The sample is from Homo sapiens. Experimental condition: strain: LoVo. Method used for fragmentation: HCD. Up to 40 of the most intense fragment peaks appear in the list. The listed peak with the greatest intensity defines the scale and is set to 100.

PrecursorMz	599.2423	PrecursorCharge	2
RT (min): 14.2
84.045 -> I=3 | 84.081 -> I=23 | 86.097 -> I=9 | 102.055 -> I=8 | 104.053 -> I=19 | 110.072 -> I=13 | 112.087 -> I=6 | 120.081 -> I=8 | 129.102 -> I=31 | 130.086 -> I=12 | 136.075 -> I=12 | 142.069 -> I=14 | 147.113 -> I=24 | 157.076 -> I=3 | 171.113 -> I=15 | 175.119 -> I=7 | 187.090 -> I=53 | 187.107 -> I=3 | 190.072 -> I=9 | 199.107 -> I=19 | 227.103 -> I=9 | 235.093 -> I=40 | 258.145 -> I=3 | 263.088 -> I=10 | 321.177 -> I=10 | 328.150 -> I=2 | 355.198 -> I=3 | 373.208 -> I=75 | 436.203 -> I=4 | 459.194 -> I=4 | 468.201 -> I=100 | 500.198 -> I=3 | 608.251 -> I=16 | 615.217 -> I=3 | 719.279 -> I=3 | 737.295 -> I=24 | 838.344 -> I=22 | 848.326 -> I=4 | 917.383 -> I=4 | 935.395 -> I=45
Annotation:
| m/z | ion |
|---|---|
| 84.045 | E-H2O immonium |
| 84.081 | K-NH3 immonium |
| 102.055 | E immonium |
| 104.053 | M immonium |
| 129.102 | y1-H2O |
| 130.086 | y1-NH3 |
| 147.113 | y1 |
| 171.113 | int. PT-CO |
| 199.107 | int. PT |
| 235.093 | a2 |
| 263.088 | b2 |
| 321.177 | y3 |
| 328.150 | int. PTE |
| 436.203 | y4 |
| 459.194 | y9-H2O++ |
| 468.201 | y9++ |
| 500.198 | int. PTEGD |
| 608.251 | y6 |
| 719.279 | y7-H2O |
| 737.295 | y7 |
| 838.344 | y8 |
| 917.383 | y9-H2O |
| 935.395 | y9 |
Likeliest peptide: MMPTEGDDSSK (very strong)
Chemical formula: C46H76N12O21S2
Theoretical neutral mass: 1196.4689 Da
Precursor mass error: +0.9 ppm
Measured neutral mass: 1196.470 Da